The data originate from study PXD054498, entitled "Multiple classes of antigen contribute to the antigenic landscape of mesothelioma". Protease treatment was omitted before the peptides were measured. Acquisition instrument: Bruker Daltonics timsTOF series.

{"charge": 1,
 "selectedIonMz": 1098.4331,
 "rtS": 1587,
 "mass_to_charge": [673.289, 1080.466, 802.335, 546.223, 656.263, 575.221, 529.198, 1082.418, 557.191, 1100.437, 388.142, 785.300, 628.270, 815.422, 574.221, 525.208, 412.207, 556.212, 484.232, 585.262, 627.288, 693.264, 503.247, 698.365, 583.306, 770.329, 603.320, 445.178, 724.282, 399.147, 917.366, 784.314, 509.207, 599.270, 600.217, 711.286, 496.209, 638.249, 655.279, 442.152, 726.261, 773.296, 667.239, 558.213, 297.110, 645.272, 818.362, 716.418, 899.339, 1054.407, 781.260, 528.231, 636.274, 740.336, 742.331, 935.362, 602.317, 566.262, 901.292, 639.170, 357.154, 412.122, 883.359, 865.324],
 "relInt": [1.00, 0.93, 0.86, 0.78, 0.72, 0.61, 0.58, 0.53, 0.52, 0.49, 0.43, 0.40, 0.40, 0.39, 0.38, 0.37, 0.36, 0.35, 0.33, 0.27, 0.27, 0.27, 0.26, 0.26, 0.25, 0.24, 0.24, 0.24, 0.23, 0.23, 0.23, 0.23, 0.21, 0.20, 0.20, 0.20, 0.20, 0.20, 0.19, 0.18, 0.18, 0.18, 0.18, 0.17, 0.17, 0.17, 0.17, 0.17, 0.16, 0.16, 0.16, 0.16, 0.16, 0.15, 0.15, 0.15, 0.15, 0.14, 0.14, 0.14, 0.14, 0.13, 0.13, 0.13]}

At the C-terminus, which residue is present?
That is tyrosine (Y).

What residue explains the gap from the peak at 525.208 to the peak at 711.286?
The spacing of 186.078 matches tryptophan (W), whose residue mass is 186.079.

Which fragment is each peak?
297.110,y2
388.142,b4
525.208,y4
546.223,a5
556.212,b5-H2O
557.191,b5-NH3
574.221,b5
655.279,b6-H2O
656.263,b6-NH3
673.289,b6
693.264,y5-H2O
711.286,y5
784.314,b7-H2O
785.300,b7-NH3
802.335,b7
865.324,y7-NH3
899.339,b8-H2O
917.366,b8
1080.466,precursor-H2O

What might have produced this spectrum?
* SENGWVEDY - 99%